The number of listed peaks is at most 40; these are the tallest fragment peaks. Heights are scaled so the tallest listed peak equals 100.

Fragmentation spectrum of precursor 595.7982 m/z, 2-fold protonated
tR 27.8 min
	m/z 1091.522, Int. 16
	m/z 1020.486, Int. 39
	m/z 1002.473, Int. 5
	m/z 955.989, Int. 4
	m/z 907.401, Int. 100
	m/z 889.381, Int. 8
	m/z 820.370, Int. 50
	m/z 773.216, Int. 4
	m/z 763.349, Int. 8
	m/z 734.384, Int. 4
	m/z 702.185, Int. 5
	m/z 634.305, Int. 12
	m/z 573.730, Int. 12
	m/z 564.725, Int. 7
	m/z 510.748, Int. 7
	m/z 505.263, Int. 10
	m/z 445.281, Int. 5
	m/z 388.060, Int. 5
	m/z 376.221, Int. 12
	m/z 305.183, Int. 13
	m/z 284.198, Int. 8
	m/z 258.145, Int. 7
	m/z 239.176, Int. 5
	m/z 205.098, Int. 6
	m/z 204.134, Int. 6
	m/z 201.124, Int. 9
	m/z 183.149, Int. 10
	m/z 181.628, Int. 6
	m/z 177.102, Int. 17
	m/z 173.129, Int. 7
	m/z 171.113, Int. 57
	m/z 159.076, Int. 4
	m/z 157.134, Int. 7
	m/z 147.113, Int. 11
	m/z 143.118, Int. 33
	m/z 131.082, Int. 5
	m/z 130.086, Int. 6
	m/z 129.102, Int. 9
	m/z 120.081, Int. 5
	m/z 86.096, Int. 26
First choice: VALSGEEEATGK
ID confidence: confident
Modified residues: none; Elemental formula: C49H83N13O21; Theoretical neutral mass: 1189.5826 Da; Cleavages seen: 11 of 11; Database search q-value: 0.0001; Species: Arabidopsis thaliana; Neutral mass: 1189.582 Da; Cleavage: one end was not made by the enzyme; Residues the ladder does not order: none
Ion assignments: 86.096: imm(L/I) | 129.102: y_1-18 | 130.086: y_1-17 | 131.082: int. TG-28 | 143.118: a_2 | 147.113: y_1 | 159.076: int. TG | 171.113: b_2 | 173.129: int. LS-28 | 201.124: int. LS | 204.134: y_2 | 258.145: int. LSG | 284.198: b_3 | 305.183: y_3 | 376.221: y_4 | 505.263: y_5 | 510.748: y_10^2+ | 634.305: y_6 | 763.349: y_7 | 820.370: y_8 | 907.401: y_9 | 1002.473: y_10-18 | 1020.486: y_10 | 1091.522: y_11

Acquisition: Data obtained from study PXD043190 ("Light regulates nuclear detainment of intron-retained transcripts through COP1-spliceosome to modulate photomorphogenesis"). The origin of the sample is Arabidopsis thaliana. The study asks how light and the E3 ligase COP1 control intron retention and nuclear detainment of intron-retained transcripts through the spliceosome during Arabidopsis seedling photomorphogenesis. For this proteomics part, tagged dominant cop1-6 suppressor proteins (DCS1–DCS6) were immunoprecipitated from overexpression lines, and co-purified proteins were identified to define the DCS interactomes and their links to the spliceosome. Sample details: genotype: DCS1 overexpression (YFP tag); treatment: immunoprecipitation bait DCS1 (YFP tag). Proteolytic enzyme: trypsin. These are HCD spectra acquired on Orbitrap Fusion.